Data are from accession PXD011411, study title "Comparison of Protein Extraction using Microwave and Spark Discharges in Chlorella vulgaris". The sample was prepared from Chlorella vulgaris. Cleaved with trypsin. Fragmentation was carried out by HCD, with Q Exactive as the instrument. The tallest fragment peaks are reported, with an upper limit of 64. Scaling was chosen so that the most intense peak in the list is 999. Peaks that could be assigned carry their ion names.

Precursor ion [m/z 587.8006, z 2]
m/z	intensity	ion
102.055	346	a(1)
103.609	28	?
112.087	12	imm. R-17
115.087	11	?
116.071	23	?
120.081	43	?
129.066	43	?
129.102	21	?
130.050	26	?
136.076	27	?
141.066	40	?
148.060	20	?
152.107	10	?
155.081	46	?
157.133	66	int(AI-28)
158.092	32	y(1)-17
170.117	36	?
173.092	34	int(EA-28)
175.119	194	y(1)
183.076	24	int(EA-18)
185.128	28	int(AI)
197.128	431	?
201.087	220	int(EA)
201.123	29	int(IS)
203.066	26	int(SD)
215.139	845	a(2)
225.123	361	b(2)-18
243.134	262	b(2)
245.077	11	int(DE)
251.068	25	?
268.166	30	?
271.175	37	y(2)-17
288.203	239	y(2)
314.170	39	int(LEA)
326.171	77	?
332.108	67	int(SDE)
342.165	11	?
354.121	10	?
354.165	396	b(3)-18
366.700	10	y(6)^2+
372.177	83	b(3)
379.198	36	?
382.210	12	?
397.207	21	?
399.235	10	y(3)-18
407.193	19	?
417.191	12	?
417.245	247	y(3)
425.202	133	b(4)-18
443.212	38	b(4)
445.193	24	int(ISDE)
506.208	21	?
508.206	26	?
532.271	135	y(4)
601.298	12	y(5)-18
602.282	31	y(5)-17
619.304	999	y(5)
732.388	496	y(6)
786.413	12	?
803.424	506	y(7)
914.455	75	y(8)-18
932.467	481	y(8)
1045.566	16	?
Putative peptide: ELEAISDELR
Assignment confidence: near certain, 99%
Modifications: none
Molecular formula: C49H83N13O20
Precursor mass error: -0.9 ppm
Explained intensity: 85%
Bonds covered: 8 of 9
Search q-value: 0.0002
From protein: peptidylprolyl isomerase (D9Q98_005486, A0A9D4TM31)
Protein's organism: Chlorella vulgaris